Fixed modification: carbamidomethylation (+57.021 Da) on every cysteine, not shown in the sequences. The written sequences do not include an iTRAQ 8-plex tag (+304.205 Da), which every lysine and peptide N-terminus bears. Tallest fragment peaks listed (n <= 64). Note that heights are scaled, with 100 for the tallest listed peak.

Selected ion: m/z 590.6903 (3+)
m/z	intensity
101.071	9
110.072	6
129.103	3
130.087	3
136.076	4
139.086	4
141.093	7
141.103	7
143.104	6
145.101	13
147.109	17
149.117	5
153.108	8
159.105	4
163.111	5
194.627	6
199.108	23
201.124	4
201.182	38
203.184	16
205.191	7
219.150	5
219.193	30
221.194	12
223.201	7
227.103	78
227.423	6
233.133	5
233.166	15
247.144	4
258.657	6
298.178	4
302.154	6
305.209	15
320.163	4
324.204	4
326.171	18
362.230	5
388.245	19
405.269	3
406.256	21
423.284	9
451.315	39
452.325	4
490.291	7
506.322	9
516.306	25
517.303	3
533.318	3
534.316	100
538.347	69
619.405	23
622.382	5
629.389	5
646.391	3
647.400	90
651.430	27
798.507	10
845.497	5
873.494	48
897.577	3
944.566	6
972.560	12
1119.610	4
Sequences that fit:
- TQIPEVFLSK | 0.99
Explained intensity: 66% | Cleavages seen: 8 of 9 | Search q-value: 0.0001 | Protein: Vitamin D-binding protein (GC, A0A8C2RP84) | Position in protein: 376-385 | Neutral mass: 1769.049 Da | Order not fixed by the main ion series: P4-E5
What each peak is: 451.315 -> y1 | 538.347 -> y2 | 651.430 -> y3 | 406.256 -> b1 | 534.316 -> b2 | 647.400 -> b3 | 873.494 -> b5 | 972.560 -> b6 | 516.306 -> b2-H2O | 629.389 -> b3-H2O | 506.322 -> a2 | 619.405 -> a3 | 845.497 -> a5 | 944.566 -> a6 | 199.108 -> internal-PE-CO | 201.124 -> internal-LS | 219.150 -> internal-VF-CO | 227.103 -> internal-PE | 247.144 -> internal-VF | 326.171 -> internal-PEV | 101.071 -> immonium Q | 305.209 -> tag ion

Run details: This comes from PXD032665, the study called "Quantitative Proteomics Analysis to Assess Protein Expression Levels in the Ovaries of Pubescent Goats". Species of origin: Capra hircus. Digest: trypsin. MS used: Q Exactive HF.